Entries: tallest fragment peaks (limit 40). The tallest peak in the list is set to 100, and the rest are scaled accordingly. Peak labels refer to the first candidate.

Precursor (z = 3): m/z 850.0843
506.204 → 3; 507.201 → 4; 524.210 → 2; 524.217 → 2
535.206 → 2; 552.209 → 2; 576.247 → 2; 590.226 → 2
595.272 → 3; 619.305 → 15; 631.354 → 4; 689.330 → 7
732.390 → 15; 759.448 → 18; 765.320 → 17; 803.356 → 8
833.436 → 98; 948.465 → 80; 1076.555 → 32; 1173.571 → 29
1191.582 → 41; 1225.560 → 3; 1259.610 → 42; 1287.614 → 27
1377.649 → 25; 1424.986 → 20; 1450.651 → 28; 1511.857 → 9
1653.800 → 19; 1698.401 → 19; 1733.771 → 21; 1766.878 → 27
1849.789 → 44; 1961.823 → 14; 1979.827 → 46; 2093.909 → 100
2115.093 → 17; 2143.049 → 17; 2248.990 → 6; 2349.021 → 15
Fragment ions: {"y6": 619.305, "y7 +I": 732.390, "y8 +T": 833.436, "y9 +N(+0.98)": 948.465, "y10 +K": 1076.555, "y11 +D": 1191.582, "y13 +AD": 1377.649, "y13^2": 689.330, "y15 +YI": 1653.800, "y16 +I": 1766.878, "y19 +YNV": 2143.049, "y11-H2O": 1173.571, "b5-NH3": 552.209, "b7-NH3": 765.320}
Peptide: GSFNYNVIYIADDKN(+0.98)TISNVDGK (high, 90%)
PTMs: deamidation on N15; Theoretical neutral mass: 2547.2129 Da; Mass error: +7.1 ppm; Backbone bonds with an ion: 10 of 22; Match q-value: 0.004; Protein's organism: Clostridioides difficile

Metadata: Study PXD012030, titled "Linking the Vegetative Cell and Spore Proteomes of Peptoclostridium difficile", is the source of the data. Sample: Clostridioides difficile 630. The sample: strain: 630; method: 15N metabolic labelling; ZIC-HILIC fractionation; nanoLC FT-ICR MS/MS. The protein sample was treated with trypsin for digestion.